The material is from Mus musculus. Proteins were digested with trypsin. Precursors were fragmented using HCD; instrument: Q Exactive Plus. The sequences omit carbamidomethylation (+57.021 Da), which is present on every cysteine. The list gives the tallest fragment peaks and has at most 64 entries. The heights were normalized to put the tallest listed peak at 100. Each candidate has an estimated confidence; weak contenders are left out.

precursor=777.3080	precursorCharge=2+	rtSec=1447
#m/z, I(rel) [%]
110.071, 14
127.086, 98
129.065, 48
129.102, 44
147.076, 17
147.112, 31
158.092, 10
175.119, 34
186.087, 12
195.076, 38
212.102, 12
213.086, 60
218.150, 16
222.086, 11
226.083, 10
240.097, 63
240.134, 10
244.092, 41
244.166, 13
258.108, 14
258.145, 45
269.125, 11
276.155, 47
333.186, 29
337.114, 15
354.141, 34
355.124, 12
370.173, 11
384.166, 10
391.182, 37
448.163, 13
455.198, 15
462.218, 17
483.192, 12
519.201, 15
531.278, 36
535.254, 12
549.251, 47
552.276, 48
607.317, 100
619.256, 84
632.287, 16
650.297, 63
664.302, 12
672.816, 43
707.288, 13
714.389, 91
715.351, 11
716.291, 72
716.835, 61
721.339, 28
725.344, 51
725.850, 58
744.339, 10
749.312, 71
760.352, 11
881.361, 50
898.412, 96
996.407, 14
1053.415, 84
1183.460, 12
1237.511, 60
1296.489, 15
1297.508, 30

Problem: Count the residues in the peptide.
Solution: It contains 14 residues.

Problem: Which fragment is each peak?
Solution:
147.112,y1 +K
276.155,y2 +E
391.182,y3 +N[Deamidated]
462.218,y4 +A
549.251,y5 +S
650.297,y6 +T
721.339,y7 +A
881.361,y8 +C
1053.415,y10 +GD
1296.489,y12 +NE
258.108,b2 +EQ
129.102,y1-H2O
258.145,y2-H2O
632.287,y6-H2O
240.097,b2-H2O
354.141,b3-H2O
355.124,b3-NH3

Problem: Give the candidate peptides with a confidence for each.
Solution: EQNEGDCATSAN[Deamidated]EK
Estimated confidence: 99%

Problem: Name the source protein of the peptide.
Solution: Large ribosomal subunit protein uL10m (Mrpl10, Q3TBW2), residues 239 to 252.

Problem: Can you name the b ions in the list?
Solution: b2.

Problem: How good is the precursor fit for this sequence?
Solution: The calculated m/z equals 777.3046; accordingly, the error equals +4.3 ppm.

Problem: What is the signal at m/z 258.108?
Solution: m/z 258.108 corresponds to b2, i.e. the first 2 residues (EQ), charge 1+.